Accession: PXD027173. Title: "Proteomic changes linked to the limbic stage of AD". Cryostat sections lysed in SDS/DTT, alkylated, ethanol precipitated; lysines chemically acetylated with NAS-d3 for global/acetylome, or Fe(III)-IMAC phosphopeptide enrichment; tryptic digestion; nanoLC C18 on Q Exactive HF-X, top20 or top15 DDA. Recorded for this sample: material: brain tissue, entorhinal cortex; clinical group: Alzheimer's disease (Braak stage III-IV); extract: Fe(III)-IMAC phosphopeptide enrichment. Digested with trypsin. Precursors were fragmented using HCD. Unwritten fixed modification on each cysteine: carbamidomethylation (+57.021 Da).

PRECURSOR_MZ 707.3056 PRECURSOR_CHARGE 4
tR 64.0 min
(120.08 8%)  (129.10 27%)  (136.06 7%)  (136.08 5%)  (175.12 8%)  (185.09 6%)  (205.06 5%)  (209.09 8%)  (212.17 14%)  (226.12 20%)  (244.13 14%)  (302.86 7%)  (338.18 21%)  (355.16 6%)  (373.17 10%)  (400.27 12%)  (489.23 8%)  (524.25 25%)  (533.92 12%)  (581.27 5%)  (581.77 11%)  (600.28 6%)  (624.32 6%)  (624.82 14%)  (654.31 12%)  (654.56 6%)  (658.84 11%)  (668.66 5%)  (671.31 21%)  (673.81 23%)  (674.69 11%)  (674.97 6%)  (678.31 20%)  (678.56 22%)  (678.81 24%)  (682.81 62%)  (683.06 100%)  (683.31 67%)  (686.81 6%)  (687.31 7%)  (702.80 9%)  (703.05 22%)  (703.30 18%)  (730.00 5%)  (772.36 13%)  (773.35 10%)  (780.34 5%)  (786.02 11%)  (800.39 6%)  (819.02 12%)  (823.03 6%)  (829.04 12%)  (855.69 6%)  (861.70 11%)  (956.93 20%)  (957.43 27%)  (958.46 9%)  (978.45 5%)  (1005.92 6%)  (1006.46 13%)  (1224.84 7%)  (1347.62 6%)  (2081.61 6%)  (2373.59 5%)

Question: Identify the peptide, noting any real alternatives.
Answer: DKEDTQVDS[Phospho]EARPMKDETFGEYR
How sure: firm

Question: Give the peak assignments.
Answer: [(120.08, "imm. F"), (136.08, "imm. Y"), (175.12, "y1"), (226.12, "b2-H2O"), (244.13, "b2"), (338.18, "y2"), (355.16, "b3-H2O"), (373.17, "b3"), (524.25, "y4"), (533.92, "y13+++"), (671.31, "y5"), (678.31, "y11-NH3++"), (678.81, "b12-H3PO4++"), (682.81, "prec-H3PO4++++"), (683.06, "prec-H3PO4++++ 13C"), (683.31, "prec-H3PO4++++ 13C2"), (686.81, "y11++"), (687.31, "y11++ 13C"), (702.80, "prec-H2O++++"), (703.05, "prec-NH3++++"), (703.30, "prec-NH3++++ 13C"), (772.36, "y6"), (780.34, "y19+++"), (800.39, "y13++"), (861.70, "y21+++"), (956.93, "y16-H3PO4++"), (957.43, "y16-H3PO4++ 13C"), (1005.92, "y16++"), (1006.46, "y17-H3PO4++")]

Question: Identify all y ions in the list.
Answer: y1, y2, y4, y5, y6, y11, y13, y16, y19 and y21.

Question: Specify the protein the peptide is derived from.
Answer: Neural cell adhesion molecule L1 (L1CAM, P32004), residues 1155 to 1177.

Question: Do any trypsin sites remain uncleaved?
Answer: The peptide has 2, after K2 and K15.